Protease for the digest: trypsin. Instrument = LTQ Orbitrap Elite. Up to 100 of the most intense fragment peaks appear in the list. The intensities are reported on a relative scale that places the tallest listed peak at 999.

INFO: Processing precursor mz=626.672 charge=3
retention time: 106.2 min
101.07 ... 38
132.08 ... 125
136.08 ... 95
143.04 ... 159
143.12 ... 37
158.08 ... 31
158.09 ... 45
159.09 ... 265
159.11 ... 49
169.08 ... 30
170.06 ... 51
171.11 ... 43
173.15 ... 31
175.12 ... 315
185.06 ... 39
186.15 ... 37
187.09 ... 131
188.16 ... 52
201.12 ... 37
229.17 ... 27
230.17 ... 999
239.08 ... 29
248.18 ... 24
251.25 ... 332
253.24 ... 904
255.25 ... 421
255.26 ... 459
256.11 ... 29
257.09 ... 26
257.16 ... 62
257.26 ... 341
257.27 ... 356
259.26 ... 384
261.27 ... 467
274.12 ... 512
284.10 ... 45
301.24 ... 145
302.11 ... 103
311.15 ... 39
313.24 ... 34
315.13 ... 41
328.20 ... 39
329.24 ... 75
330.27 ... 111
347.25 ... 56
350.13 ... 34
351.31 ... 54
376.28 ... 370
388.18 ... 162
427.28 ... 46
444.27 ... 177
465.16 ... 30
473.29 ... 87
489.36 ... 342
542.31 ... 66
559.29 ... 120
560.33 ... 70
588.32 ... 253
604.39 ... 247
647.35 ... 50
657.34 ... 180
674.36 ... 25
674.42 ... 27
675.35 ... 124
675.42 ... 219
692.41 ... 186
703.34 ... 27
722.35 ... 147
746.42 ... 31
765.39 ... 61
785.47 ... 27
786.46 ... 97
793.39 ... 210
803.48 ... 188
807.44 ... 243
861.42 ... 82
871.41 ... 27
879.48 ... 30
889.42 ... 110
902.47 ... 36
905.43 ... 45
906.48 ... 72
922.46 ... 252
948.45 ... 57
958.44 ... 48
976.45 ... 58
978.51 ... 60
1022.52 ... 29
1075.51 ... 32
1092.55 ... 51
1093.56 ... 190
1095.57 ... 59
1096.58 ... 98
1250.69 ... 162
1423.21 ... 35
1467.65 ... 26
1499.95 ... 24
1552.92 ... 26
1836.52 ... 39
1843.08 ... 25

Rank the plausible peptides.
DWDDK[TMT6plex]SVQADIK[TMT6plex] - near certain, 98%

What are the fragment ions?
101.07 imm Q
159.09 imm W
230.17 whole tag
274.12 a2
284.10 b2-H2O
302.11 b2
315.13 int. QAD
376.28 y1
489.36 y2
542.31 int. DK[TMT6plex]S-H2O
560.33 int. DK[TMT6plex]S
588.32 int. DDK[TMT6plex]
604.39 y3
675.35 int. DDK[TMT6plex]S
675.42 y4
785.47 y5-H2O
786.46 y5-NH3
803.48 y5
861.42 a5
871.41 b5-H2O
889.42 b5
958.44 b6-H2O
976.45 b6

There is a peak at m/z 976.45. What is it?
m/z 976.45 is labelled b6, which refers to the first 6 residues (DWDDKS), charge 1+.

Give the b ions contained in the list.
b2, b5 and b6.